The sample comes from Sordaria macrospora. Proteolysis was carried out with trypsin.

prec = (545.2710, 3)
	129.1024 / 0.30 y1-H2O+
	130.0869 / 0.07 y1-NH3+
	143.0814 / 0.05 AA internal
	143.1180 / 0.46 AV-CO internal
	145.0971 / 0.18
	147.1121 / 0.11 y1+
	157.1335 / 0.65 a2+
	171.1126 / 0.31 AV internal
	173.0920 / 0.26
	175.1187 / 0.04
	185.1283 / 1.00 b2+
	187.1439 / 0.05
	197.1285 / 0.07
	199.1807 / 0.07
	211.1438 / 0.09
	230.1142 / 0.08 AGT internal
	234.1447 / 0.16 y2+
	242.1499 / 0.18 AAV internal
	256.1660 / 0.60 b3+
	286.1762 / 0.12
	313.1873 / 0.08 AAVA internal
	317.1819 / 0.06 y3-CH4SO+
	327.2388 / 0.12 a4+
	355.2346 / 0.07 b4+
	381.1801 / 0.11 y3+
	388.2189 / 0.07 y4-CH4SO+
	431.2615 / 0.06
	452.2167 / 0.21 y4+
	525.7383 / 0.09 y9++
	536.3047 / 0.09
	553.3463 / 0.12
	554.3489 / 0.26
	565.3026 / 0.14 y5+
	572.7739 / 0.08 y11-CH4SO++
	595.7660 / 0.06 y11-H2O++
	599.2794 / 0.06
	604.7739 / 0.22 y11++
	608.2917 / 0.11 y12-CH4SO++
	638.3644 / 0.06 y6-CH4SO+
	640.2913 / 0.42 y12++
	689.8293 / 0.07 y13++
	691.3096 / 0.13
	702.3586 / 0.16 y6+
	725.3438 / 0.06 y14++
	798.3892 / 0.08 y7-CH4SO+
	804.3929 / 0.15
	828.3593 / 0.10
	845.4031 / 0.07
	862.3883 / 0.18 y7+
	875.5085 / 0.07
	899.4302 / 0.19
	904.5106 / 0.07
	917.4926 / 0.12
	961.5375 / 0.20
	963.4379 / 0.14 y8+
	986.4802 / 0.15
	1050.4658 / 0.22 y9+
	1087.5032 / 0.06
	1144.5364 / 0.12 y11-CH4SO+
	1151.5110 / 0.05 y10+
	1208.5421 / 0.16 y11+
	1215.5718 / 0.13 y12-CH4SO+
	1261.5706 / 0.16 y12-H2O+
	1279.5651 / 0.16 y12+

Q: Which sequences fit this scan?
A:
1. LAAVAGTSTC[+57.0215]HLAM[+15.9949]SK (prob. 0.99)

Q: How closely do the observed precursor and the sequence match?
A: theoretical_mz=545.2727; error=-3.2 ppm.